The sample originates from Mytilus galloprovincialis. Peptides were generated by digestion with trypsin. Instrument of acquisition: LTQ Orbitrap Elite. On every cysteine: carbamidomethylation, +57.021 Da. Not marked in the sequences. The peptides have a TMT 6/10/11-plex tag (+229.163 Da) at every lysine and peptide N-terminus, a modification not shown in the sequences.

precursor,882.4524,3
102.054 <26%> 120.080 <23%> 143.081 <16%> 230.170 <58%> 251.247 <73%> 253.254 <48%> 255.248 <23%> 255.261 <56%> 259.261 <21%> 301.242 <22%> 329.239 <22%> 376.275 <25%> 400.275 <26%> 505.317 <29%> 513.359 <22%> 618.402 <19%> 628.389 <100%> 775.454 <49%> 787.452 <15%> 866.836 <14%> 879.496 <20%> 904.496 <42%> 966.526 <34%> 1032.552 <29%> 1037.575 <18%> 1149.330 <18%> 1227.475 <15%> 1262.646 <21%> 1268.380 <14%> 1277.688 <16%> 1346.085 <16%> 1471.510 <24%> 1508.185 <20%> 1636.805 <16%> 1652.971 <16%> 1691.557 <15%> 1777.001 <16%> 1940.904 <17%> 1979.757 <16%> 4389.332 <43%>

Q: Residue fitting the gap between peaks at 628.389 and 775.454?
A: With a residue mass of 147.068, phenylalanine (F) matches the gap of 147.065.

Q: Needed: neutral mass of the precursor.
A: 2644.335 Da, from (m/z − 1.00728) × 3.

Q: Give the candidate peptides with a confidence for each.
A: VALDFEQEM(ox)QTAASSSSLEK, probability 99%

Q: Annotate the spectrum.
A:
* 628.39 = b4
* 230.17 = intact tag
* 775.45 = b5
* 904.50 = b6
* 966.53 = y7
* 505.32 = y2
* 1032.55 = b7
* 400.28 = b2
* 102.05 = immonium E
* 376.28 = y1
* 120.08 = immonium F
* 301.24 = a1
* 329.24 = b1
* 513.36 = b3
* 879.50 = y6
* 618.40 = y3
* 1037.58 = y8
* 1940.90 = b16
* 143.08 = AA internal